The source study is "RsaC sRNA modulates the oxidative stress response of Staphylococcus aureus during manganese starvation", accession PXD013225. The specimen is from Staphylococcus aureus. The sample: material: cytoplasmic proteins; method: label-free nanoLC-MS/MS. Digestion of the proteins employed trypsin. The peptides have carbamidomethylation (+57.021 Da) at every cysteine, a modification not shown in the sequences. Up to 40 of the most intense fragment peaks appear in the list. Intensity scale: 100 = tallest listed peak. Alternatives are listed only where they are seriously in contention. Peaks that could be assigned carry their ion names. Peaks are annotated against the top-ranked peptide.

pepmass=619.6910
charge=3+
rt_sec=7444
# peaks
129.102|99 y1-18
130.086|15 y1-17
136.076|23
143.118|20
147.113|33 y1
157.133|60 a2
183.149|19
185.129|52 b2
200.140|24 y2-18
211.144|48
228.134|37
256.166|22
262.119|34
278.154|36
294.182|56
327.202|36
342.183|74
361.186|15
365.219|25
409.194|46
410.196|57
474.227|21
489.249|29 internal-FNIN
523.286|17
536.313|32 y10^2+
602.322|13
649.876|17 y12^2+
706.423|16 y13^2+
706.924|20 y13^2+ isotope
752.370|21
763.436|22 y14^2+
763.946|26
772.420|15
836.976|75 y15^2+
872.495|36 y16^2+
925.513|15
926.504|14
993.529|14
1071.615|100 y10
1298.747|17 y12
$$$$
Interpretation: IAFNINIPKESVNKAAK, probability 90%
Modifications: none